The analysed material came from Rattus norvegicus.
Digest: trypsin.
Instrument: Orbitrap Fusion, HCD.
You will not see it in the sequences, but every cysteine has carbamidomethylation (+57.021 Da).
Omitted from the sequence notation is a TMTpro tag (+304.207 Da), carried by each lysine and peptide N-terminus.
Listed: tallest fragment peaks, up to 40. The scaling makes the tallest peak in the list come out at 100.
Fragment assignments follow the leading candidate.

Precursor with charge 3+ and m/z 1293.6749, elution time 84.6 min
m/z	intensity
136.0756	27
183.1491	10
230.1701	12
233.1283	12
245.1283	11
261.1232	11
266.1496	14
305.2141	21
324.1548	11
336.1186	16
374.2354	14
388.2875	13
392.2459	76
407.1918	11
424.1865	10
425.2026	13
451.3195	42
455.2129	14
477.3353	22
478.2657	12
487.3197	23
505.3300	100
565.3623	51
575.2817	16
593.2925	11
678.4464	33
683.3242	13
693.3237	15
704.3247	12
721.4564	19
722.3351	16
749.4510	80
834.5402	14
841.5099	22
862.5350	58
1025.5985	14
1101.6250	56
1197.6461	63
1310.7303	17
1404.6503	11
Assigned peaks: 451.3195 (y1 +K), 565.3623 (y2 +N), 678.4464 (y3 +I), 841.5099 (y4 +Y), 1101.6250 (y6 +PY), 392.2459 (b1 +S), 505.3300 (b2 +L), 749.4510 (b4 +PF), 862.5350 (b5 +I), 1025.5985 (b6 +Y), 1197.6461 (b8 +GD), 1310.7303 (b9 +I), 487.3197 (b2-18), 477.3353 (a2), 721.4564 (a4), 834.5402 (a5), 233.1283 (internal PY-28), 245.1283 (internal PF), 261.1232 (internal PY), 324.1548 (internal PPE), 336.1186 (internal YGD), 424.1865 (internal PYY), 455.2129 (internal PLED), 683.3242 (internal PLEDLD), 693.3237 (internal PFIYGD), 136.0756 (imm. Y), 305.2141 (whole tag)
ID: SLPFIYGDIPPEM(+15.99)VSEPLEDLDPYYINK (good)
PTMs: oxidation on M13
Formula: C168[13C]14H274N32[15N]4O54S
Theoretical neutral mass: 3877.9873 Da
Error: +4.0 ppm
Explained intensity: 84%
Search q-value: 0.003
Precursor neutral mass: 3878.003 Da